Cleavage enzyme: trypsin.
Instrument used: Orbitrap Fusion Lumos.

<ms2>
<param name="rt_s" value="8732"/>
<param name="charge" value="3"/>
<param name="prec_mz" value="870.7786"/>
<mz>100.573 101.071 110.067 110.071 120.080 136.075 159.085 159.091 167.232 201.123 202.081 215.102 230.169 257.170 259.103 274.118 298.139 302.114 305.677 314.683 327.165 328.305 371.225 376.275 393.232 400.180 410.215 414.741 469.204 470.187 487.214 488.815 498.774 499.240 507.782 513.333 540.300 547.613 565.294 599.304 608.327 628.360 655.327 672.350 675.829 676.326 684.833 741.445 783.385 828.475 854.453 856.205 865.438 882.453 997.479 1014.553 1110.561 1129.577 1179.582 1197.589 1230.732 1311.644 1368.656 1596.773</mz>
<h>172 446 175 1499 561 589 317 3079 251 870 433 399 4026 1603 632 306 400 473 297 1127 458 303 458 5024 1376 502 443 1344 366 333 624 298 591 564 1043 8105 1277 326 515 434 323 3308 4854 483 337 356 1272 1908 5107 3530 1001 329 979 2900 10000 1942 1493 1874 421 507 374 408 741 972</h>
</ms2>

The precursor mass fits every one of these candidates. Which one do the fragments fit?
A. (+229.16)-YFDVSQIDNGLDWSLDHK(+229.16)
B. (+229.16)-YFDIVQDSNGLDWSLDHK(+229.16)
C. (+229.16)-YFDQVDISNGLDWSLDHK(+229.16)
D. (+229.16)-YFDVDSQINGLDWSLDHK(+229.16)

C: (+229.16)-YFDQVDISNGLDWSLDHK(+229.16).

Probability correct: 99%
Fragment ions: 997.479 b6+ | 513.333 y2+ | 783.385 b4+ | 376.275 y1+ | 655.327 b3+ | 230.169 intact tag | 828.475 y5+ | 628.360 y3+ | 159.091 imm(W) | 882.453 b5+ | 1014.553 y6+ | 741.445 y4+ | 1129.577 y7+ | 257.170 y2++ | 110.071 imm(H) | 1110.561 b7+ | 393.232 b1+ | 414.741 y5++ | 540.300 b2+ | 314.683 y3++ | 507.782 y6++ | 854.453 a5+ | 1596.773 b12+ | 201.123 internal IS | 1368.656 b10+ | 259.103 internal SNG | 498.774 y6-H2O++ | 136.075 imm(Y) | 120.080 imm(F) | 565.294 y7++ | 1197.589 b8+ | 400.180 internal NGLD | 302.114 internal DW | 371.225 y4++ | 101.071 imm(Q) | 202.081 internal SN | 1179.582 b8-H2O+ | 1311.644 b9+ | 215.102 internal VD | 274.118 internal WS | 305.677 y3-H2O++